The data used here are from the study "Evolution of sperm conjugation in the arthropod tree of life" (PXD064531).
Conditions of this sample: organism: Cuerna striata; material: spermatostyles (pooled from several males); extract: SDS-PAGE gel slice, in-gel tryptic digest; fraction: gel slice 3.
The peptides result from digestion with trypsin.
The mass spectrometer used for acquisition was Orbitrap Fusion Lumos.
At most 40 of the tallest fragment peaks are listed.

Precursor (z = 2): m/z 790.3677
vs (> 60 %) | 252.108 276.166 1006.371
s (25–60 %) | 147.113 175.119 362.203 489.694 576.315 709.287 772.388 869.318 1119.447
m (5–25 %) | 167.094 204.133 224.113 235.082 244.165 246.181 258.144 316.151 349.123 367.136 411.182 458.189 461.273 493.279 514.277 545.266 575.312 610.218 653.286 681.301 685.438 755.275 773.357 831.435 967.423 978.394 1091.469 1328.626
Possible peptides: {"[Carbamidomethyl]-GHDENVC[Carbamidomethyl]HLVSQK": "tentative", "GH[Carbamidomethyl]DENVC[Carbamidomethyl]HLVSQK": "speculative"}
Observed mass: 1578.721 Da
Peak identities (best match): y1 = 147.113 | a2 = 224.113 | b2 = 252.108 | y2-NH3 = 258.144 | b3-H2O = 349.123 | y3 = 362.203 | b3 = 367.136 | internal-C[Carbamidomethyl]HL = 411.182 | internal-DENV = 458.189 | y4 = 461.273 | b5 = 610.218 | b11²⁺ = 653.286 | b6 = 709.287 | b7 = 869.318 | b8 = 1006.371 | y11 = 1328.626